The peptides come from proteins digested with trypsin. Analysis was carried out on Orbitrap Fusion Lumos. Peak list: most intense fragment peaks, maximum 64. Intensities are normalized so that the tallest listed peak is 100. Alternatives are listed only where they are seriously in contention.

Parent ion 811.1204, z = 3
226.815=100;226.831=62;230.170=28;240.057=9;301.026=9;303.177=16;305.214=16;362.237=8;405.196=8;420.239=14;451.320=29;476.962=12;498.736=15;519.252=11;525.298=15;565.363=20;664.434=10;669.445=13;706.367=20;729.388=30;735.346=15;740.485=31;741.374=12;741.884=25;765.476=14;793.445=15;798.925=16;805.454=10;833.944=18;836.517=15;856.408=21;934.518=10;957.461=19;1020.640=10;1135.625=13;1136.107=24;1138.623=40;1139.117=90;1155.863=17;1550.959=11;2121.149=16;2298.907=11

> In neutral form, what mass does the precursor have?
It is 2430.339 Da, since (m/z − 1.00728) × 3 gives that value.

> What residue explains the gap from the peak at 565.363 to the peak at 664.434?
Spacing 99.071 -> valine (V), residue mass 99.068.

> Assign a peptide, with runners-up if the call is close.
[+304.2071]-DEADEK[+304.2071]DAIATVNK[+304.2071], probability 99%

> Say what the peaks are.
  305.214 intact tag
  420.239 b1
  451.320 y1
  565.363 y2
  664.434 y3
  706.367 b7++
  735.346 b4
  741.884 b8++
  765.476 y4
  805.454 precursor-NH3+++
  833.944 b10++
  836.517 y5
  1020.640 y7
  1550.959 y9-NH3

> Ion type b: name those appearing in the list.
b1, b4, b7, b8 and b10.

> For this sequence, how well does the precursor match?
From the calculated m/z, 811.1214, an error of -1.2 ppm follows.

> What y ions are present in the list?
y1, y2, y3, y4, y5 and y7.